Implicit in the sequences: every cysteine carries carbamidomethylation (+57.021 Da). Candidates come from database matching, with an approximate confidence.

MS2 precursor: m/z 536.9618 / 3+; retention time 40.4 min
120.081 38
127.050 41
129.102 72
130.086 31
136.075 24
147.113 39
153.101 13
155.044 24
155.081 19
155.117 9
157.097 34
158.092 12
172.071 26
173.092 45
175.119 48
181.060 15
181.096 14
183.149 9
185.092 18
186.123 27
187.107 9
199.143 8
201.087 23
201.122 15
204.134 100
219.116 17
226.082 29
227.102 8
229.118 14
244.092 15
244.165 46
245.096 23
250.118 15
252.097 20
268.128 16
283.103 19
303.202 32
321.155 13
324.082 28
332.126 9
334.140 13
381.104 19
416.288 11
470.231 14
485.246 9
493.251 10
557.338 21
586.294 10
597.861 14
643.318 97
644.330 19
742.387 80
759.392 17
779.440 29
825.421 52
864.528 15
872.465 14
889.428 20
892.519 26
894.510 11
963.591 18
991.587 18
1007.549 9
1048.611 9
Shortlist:
1. GNQDPESRPIVLVGK [strong]
Theoretical neutral mass: 1607.8631 Da | Precursor mass error: +0.3 ppm | Explained intensity: 26% | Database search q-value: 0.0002 | Protein's organism: Proteus mirabilis | Observed mass: 1607.864 Da | Residues the ladder does not order: G1-N2, Q3-D4, P5-V11
Peaks accounted for: 129.10 -> y1-H2O, 130.09 -> y1-NH3, 147.11 -> y1, 155.04 -> b2-NH3, 172.07 -> b2, 186.12 -> y2-H2O, 187.11 -> y2-NH3, 204.13 -> y2, 283.10 -> b3-NH3, 303.20 -> y3, 416.29 -> y4, 597.86 -> y11++

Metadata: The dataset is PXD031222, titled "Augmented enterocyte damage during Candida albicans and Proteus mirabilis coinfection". Organisms in this study: Candida albicans and Proteus mirabilis HI4320. Sample conditions: strain: HI4320; medium: KBM cell culture medium; treatment: none (unconditioned medium); time: 5 h. The digestion used trypsin. Which instrument? Q Exactive HF.